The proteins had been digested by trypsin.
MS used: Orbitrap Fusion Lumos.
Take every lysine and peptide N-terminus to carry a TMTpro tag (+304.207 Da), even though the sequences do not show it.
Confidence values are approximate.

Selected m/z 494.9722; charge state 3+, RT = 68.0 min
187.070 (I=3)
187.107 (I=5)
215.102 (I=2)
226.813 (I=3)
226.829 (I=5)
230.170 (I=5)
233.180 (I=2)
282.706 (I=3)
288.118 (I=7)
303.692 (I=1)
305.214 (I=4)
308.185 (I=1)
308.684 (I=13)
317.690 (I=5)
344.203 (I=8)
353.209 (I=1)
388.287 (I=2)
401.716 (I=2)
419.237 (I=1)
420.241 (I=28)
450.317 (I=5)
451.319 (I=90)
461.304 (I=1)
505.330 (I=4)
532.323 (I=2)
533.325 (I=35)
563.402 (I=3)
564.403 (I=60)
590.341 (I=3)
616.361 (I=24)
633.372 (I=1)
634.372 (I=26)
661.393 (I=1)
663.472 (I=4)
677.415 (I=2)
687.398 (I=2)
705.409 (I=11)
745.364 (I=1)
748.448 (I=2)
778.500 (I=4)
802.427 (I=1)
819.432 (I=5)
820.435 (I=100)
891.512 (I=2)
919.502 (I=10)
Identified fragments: 451.319: y1+, 564.403: y2+, 282.706: y2++, 663.472: y3+, 778.500: y4+, 420.241: b1+, 533.325: b2+, 634.372: b3+, 705.409: b4+, 820.435: b5+, 919.502: b6+, 616.361: b3-H2O+, 687.398: b4-H2O+, 802.427: b5-H2O+, 505.330: a2+, 677.415: a4+, 891.512: a6+, 187.070: AD internal, 187.107: DV-CO internal, 215.102: DV internal, 288.118: TAD internal, 305.214: cleaved tag
Top candidate: DITADVLK
Posterior probability: 99%
PTMs: only the fixed ones
Precursor mass error: -0.2 ppm
Share of listed intensity explained: 85%
Precursor neutral mass: 1481.895 Da
Stretches of unproven order: none